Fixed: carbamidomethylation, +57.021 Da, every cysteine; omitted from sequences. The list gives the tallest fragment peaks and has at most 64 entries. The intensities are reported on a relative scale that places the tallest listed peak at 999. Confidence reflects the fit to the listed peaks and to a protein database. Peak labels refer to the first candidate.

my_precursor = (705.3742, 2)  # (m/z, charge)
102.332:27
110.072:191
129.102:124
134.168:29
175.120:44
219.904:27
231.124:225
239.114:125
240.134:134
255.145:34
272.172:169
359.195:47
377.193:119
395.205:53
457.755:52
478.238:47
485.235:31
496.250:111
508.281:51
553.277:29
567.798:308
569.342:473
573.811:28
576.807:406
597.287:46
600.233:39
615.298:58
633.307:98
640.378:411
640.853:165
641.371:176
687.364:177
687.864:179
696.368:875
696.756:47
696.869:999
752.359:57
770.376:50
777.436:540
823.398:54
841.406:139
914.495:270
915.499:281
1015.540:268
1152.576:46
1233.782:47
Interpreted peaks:
- 175.120: y1
- 272.172: y2
- 569.342: y5
- 640.378: y6
- 777.436: y7
- 914.495: y8
- 457.755: y8^2+
- 1015.540: y9
- 508.281: y9^2+
- 576.807: y10^2+
- 640.853: y11^2+
- 395.205: b3
- 496.250: b4
- 633.307: b5
- 770.376: b6
- 841.406: b7
- 255.145: y2-NH3
- 567.798: y10-H2O^2+
- 240.134: b2-H2O
- 377.193: b3-H2O
- 478.238: b4-H2O
- 615.298: b5-H2O
- 752.359: b6-H2O
- 823.398: b7-H2O
- 696.368: prec-H2O^2+
- 696.869: prec-NH3^2+
- 239.114: internal HT
- 110.072: imm(H)
- 915.499: y8 iso1
Peptide call: EKHTHHAPLSPR - 0.99
Chemical formula: C61H96N22O17
Backbone bonds with an ion: 9 of 11
Protein: Coagulation factor V (F5, P12259)
Position in protein: 1035-1046
Species: Homo sapiens
Measured neutral mass: 1408.734 Da
Order taken from the database: P8-S10

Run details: The sample derives from Homo sapiens. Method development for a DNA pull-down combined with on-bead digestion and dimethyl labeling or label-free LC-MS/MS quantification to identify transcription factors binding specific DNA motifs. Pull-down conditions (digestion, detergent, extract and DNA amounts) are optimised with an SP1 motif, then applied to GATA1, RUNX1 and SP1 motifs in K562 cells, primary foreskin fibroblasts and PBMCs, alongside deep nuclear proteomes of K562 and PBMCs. Sample details: material: peripheral blood mononuclear cell nuclear extract; treatment: none (nuclear proteome); extract: nuclear extract, FASP digest; method: label-free, SAX fractionation; fraction: SAX pH 11. Digest: trypsin. MS/MS fragmentation: HCD.